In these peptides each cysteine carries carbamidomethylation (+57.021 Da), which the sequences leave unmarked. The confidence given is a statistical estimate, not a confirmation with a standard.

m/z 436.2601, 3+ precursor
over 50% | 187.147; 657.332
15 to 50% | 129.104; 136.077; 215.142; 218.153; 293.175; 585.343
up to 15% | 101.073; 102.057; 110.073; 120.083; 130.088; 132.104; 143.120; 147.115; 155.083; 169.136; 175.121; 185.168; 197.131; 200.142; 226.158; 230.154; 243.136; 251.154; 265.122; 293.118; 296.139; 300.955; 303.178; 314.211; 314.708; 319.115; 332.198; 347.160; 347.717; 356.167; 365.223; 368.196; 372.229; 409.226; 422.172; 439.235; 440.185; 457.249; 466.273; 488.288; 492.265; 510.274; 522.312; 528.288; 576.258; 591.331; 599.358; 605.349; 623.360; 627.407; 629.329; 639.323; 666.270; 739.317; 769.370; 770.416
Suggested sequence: LGTHITVPGVNAK [firm, 98%]
PTMs: none
Theoretical neutral mass: 1305.7405 Da
Explained intensity: 28%
Protein: Protein translocase subunit SecY (secY, A0AAW9JRQ6)
Location: 30-42
Species: Carnobacterium maltaromaticum
Order taken from the database: L1-H4, G9-V10
Fragment ions: y6++ 293.175, y6 585.343, y1-H2O 129.104, y2 218.153, y1 147.115, y5 488.288, a2 143.120, y1-NH3 130.088, b6 623.360, b6-H2O 605.349, imm H 110.073, b4 409.226, y3 332.198, b6-H2O++ 303.178, y2-H2O 200.142, internal PGVN 368.196, internal PGVNA 439.235, b5 522.312, internal ITV 314.211, internal GTH 296.139
Probably mixed in: TLEYFAK (2+, m/z 436.24): b2 215.142, y3 365.223, y4 528.288, y5 657.332, y6 770.416

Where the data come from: Sample details: material: bacterial cells; medium: meat simulation medium; time: exponential growth phase. Peptides were generated by digestion with trypsin. Fragmentation: HCD; instrument: Q Exactive HF-X.